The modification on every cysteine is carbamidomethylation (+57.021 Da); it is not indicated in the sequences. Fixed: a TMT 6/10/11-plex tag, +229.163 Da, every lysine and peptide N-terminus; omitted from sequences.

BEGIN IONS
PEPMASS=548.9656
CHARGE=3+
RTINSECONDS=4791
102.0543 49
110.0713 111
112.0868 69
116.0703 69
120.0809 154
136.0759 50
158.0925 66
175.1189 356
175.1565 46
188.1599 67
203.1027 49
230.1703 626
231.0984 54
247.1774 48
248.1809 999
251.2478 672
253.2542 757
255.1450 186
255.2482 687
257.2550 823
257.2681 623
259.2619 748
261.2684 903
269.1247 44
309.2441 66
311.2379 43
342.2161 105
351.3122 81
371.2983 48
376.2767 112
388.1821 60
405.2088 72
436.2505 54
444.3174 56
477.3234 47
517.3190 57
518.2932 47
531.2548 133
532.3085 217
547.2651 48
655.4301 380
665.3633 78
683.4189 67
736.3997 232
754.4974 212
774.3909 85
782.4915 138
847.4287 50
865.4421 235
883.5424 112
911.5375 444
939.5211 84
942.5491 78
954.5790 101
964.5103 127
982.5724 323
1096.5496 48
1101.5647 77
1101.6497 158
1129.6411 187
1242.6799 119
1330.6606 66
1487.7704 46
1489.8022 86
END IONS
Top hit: YRPPQNISGMPR
Confidence: high
Modified residues: only the fixed ones | Intensity explained: 15% | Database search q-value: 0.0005 | Protein match: Uncharacterized protein (MGAL_10B060904, A0A8B6ECQ5) | Position in protein: 328-339 | Neutral mass: 1643.875 Da | Order not shown by the fragments: Y1-R2, P3-Q5, N6-I7, S8-G9, M10-P11
Labelled peaks: 112.0868 imm R-NH3, 136.0759 imm Y, 158.0925 y1-NH3, 175.1189 y1, 230.1703 whole tag, 255.1450 y2-NH3, 436.2505 b5²⁺, 532.3085 b2-NH3, 547.2651 y5, 774.3909 y7, 1096.5496 y10, 1242.6799 b9

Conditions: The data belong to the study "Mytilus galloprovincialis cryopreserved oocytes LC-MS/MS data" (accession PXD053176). Origin (species): Mytilus galloprovincialis. Sample details: material: oocytes; multiplexed conditions: seawater control, DMSO 1.5 M, ethylene glycol 1.5 M, each cryoprotectant with flash freezing or monitored slow freezing; fraction: 7. Digestion: trypsin. Measured on LTQ Orbitrap Elite.